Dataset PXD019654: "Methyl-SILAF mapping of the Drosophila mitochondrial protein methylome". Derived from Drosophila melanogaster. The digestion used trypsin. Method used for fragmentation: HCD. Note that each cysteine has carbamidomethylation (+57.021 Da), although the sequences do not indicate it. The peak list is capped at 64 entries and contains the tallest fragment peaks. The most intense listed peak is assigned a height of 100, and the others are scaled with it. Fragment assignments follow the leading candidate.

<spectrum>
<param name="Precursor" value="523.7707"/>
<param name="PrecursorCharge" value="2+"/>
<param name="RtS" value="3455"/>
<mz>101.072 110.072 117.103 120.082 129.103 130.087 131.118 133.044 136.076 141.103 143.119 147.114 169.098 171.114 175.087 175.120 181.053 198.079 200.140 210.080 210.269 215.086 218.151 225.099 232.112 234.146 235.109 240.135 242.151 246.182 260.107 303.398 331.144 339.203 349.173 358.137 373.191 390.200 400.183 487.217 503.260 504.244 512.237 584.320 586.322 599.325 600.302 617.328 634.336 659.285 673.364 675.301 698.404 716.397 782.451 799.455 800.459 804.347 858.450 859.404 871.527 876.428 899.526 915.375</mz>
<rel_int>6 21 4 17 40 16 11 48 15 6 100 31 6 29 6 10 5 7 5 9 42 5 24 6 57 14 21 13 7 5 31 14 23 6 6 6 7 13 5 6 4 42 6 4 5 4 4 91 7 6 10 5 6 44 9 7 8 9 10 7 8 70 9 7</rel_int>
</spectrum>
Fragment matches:
ion	m/z
y1	147.114
y2	218.151
y4	390.200
y5	504.244
y6	617.328
y7	716.397
y8	876.428
b2	171.114
b3	331.144
y1-H2O	129.103
y1-NH3	130.087
y2-H2O	200.140
y5-NH3	487.217
y6-NH3	600.302
y8-NH3	859.404
a2	143.119
internal VC-CO	232.112
internal VC	260.107
internal NGDA	358.137
internal CVI	373.191
internal INGD	400.183
Imm-C(cam)	133.044
Sequence: AVCVINGDAK, near certain
Modified residues: only the fixed ones | Elemental formula: C43H75N13O15S | Matched intensity: 65% | Bonds covered: 7 of 9 | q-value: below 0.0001 | Protein match: Superoxide dismutase [Cu-Zn] (Sod1, P61851) | Position in protein: 5-14